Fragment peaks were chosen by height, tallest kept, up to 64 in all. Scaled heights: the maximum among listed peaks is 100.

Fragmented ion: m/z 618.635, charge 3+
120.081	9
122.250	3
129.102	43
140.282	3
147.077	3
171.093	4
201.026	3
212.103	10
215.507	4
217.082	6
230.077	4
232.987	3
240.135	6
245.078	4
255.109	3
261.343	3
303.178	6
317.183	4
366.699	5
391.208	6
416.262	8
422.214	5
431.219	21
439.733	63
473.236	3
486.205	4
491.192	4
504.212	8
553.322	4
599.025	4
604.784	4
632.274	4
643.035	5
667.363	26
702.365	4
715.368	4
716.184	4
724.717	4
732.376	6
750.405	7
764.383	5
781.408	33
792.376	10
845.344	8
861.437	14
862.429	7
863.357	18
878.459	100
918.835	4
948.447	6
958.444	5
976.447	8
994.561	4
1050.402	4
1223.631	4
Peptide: DEKMQSSGIPNGGHIRQ
Certainty: very high
Modified residues: none
Molecular formula: C75H124N26O27S
Theoretical neutral mass: 1852.8850 Da
Cleavages seen: 11 of 16
Termini: one end was not made by the enzyme
Fragment matches:
y1 147.077
internal PN 212.103
a2 217.082
b2 245.078
y2 303.178
y7^2 391.208
y3 416.262
y8-17^2 431.219
y8^2 439.733
b4-18 486.205
b4 504.212
y4 553.322
b5 632.274
y6 667.363
y7-17 764.383
y7 781.408
b8-18 845.344
y8-17 861.437
b8 863.357
y8 878.459
a9 948.447
b9 976.447

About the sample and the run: Proteins were proteolysed with Asp-N. The spectra come from Orbitrap Exploris 480, and fragmentation was by HCD.